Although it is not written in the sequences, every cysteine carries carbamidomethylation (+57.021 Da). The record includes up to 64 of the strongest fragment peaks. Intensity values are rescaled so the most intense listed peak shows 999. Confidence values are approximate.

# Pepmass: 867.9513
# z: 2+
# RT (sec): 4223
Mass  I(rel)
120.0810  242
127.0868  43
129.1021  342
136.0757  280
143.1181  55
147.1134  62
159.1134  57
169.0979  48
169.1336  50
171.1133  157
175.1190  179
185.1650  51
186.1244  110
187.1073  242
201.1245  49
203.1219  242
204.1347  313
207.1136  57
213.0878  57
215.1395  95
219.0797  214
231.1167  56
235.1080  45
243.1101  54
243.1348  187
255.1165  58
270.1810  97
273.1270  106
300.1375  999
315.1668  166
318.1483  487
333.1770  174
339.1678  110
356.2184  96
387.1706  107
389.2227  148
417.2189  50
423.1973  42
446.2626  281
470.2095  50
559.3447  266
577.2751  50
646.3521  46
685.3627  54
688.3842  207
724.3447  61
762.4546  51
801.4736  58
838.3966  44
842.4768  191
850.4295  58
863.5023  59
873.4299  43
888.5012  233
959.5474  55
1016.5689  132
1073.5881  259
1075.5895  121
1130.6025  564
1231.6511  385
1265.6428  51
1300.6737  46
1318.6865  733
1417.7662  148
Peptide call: VSMVSTGGGASLELLEGK
Match confidence: firm
Next best: none
Theoretical neutral mass: 1733.8870 Da; Error: +0.6 ppm; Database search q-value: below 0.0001; Protein: Phosphoglycerate kinase (DPMN_103136, A0A9D4H9A4); Location: 387-404; Organism: Dreissena polymorpha
Peak identities: 147.1134: y_1 | 204.1347: y_2 | 333.1770: y_3 | 446.2626: y_4 | 559.3447: y_5 | 688.3842: y_6 | 801.4736: y_7 | 888.5012: y_8 | 959.5474: y_9 | 1016.5689: y_10 | 1073.5881: y_11 | 1130.6025: y_12 | 1231.6511: y_13 | 1318.6865: y_14 | 1417.7662: y_15 | 187.1073: b_2 | 318.1483: b_3 | 417.2189: b_4 | 129.1021: y_1-H2O | 186.1244: y_2-H2O | 315.1668: y_3-H2O | 1300.6737: y_14-H2O | 169.0979: b_2-H2O | 300.1375: b_3-H2O | 159.1134: a_2 | 389.2227: a_4 | 201.1245: internal SL | 203.1219: internal MV-CO | 215.1395: internal LE-CO | 219.0797: internal SM | 231.1167: internal MV | 243.1101: internal GGGA | 243.1348: internal LE | 356.2184: internal LEL

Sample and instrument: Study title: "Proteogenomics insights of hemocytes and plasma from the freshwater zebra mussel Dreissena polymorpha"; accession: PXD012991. Organism(s): Dreissena polymorpha. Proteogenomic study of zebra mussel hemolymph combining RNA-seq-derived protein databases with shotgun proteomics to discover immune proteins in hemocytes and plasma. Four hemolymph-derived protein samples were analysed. The digest was prepared with trypsin. Acquired on Q Exactive.